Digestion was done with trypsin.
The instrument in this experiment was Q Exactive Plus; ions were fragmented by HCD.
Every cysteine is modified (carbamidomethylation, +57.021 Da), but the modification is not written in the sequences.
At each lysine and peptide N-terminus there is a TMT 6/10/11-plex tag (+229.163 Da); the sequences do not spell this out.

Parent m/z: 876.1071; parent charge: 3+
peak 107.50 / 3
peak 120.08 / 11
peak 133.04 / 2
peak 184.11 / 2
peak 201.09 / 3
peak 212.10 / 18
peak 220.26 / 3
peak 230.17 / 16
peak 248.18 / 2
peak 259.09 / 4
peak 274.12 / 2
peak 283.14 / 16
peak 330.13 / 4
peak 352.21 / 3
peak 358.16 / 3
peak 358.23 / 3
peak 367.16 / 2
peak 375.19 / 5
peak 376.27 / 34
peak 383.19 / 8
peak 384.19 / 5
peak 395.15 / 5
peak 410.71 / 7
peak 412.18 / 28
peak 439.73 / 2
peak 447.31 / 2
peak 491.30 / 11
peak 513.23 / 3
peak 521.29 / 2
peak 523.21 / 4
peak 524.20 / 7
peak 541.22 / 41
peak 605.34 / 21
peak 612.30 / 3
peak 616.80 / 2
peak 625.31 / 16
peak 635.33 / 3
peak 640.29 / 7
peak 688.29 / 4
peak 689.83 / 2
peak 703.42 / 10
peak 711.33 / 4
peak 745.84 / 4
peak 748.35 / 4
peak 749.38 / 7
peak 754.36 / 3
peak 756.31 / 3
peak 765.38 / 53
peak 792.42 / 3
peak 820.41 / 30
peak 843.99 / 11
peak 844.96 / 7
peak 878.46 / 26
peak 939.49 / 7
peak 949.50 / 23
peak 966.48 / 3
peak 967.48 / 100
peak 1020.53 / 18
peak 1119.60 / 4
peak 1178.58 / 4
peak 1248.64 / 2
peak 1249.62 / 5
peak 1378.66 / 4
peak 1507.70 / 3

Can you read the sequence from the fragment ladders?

For precursor m/z 876.1071 and charge 3+: neutral mass 2625.299 Da.

y series, C-terminal end first, starting from the mass of water plus a proton (19.018):
y1 376.27: +357.25 = K(+229.16)
y2 491.30: +115.03 = D
y3 605.34: +114.04 = N
y4 765.38: +160.04 = C(+57.02)
y5 878.46: +113.08 = L/I
y6 949.50: +71.04 = A
y7 1020.53: +71.03 = A
y8 1119.60: +99.07 = V
y9 1248.64: +129.04 = E
Last y -> MH+ (whole peptide): 1377.67 = a gap of unknown composition

b series, N-terminal residue first, counted from a proton (1.007):
b1 358.23: +357.22 = Q with the terminal +229.16
b2 521.29: +163.06 = Y
b3 635.33: +114.04 = N
b4 749.38: +114.05 = N
b5 820.41: +71.03 = A
b6 967.48: +147.07 = F
b8 1178.58: +211.10 = a gap (could be N + P, in either order)
b9 1249.62: +71.04 = A
b10 1378.66: +129.04 = E
b11 1507.70: +129.04 = E

Reading, N- to C-terminus: QYNNAF[211.10 Da]AEEVAALCNDK (unresolved stretches are given as masses). L stands for leucine or isoleucine, which have the same mass.

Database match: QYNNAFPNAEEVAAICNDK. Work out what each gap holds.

211.10 Da is PN, whose residues add up to 211.096.
Its calculated mass is 2625.290 Da, and the precursor gives 2625.299.

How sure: high
Explained peaks: y1 +K 376.27; y2 +D 491.30; y3 +N 605.34; y4 +C 765.38; y4++ 383.19; y5 +I 878.46; y5++ 439.73; y6 +A 949.50; y7 +A 1020.53; y8 +V 1119.60; y9 +E 1248.64; b1 +Q 358.23; b2 +Y 521.29; b3 +N 635.33; b4 +N 749.38; b5 +A 820.41; b6 +F 967.48; b8 +PN 1178.58; b9 +A 1249.62; b10 +E 1378.66; b11 +E 1507.70; y4-NH3 748.35; a5 792.42; a6 939.49; internal-PN-CO 184.11; internal-AE 201.09; internal-PN 212.10; internal-EE 259.09; internal-IC 274.12; internal-PNA 283.14; internal-AEE 330.13; internal-EEV 358.16; internal-PNAE 412.18; internal-PNAEE 541.22; internal-PNAEEV 640.29; imm(F) 120.08; imm(C(cam)) 133.04; cleaved tag 230.17